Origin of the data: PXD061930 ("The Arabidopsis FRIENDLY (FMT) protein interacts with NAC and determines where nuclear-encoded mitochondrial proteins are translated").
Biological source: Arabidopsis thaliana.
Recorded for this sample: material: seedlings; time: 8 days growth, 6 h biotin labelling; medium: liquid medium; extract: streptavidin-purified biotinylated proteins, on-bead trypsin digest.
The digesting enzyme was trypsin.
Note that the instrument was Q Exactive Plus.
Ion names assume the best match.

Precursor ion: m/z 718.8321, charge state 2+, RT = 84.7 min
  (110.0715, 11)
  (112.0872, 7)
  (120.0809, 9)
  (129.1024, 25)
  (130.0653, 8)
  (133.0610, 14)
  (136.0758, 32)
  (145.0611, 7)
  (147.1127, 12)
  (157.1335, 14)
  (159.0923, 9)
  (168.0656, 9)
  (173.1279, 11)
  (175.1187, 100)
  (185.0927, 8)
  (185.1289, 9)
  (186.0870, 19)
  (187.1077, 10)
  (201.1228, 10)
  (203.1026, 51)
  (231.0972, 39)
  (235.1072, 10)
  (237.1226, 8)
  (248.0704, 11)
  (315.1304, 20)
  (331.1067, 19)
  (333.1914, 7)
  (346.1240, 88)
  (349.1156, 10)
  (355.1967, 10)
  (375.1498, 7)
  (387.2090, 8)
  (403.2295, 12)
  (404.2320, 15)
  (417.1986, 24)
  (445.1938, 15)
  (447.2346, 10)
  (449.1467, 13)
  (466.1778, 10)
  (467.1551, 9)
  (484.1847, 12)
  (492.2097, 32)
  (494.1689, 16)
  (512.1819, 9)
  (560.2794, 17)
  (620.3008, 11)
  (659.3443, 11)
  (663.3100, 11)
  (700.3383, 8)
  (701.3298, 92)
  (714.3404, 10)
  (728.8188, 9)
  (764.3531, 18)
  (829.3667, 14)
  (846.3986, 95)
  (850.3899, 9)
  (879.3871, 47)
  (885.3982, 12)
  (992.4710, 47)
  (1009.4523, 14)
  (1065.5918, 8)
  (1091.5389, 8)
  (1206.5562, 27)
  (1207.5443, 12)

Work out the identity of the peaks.
346.1240 b(3), 203.1026 a(2), 992.4710 y(8), 879.3871 y(7), 231.0972 b(2), 1206.5562 y(10), 129.1024 y(1)-H2O, 417.1986 a(4), 764.3531 y(6), 445.1938 b(4), 147.1127 y(1), 663.3100 y(5), 447.2346 y(3), 159.0923 imm. W, 1091.5389 y(9), 333.1914 y(2)

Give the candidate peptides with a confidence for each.
TEDVIDTSENWK
Confidence in the match: very strong

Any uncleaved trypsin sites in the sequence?
There are none.